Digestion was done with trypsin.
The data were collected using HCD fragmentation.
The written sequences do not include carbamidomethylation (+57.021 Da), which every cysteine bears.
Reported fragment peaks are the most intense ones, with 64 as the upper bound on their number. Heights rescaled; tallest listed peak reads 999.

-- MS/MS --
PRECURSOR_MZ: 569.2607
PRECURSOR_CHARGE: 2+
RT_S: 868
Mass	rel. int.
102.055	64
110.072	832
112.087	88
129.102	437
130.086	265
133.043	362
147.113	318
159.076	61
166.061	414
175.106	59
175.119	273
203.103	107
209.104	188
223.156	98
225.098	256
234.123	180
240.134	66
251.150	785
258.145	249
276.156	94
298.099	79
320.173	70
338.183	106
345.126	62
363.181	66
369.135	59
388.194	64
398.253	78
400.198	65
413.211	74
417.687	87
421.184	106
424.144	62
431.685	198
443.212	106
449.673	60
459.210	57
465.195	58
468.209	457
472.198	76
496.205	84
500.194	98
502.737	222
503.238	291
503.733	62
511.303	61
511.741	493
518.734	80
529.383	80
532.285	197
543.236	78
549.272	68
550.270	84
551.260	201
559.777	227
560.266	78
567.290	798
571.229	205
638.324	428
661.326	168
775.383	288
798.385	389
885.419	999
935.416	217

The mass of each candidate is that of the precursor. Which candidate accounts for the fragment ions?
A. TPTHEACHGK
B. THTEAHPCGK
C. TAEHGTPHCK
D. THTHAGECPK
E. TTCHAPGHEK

Choose E, TTCHAPGHEK. b and y ions matched in the spectrum: 3 for A, 3 for B, 3 for C, 3 for D and 15 for E.

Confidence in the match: high, 99%
Interpreted peaks:
  102.055 Imm-E
  110.072 Imm-H
  129.102 y1-H2O
  130.086 y1-NH3
  133.043 Imm-C(cam)
  147.113 y1
  175.106 a2
  203.103 b2
  258.145 y2-H2O
  276.156 y2
  345.126 b3-H2O
  369.135 internal CHA
  388.194 y7²⁺
  413.211 y3
  421.184 internal PGHE
  431.685 b8²⁺
  459.210 y8-H2O²⁺
  468.209 y8²⁺
  472.198 a4
  496.205 b9²⁺
  500.194 b4
  518.734 y9²⁺
  543.236 a5
  549.272 y5-H2O
  550.270 y5-NH3
  567.290 y5
  571.229 b5
  638.324 y6
  775.383 y7
  935.416 y8
Probably co-isolated: IHSHEGTAQR (2+), giving y1 175.119, b2 251.150, b3 338.183, y5 532.285, y6 661.326, y7 798.385, y8 885.419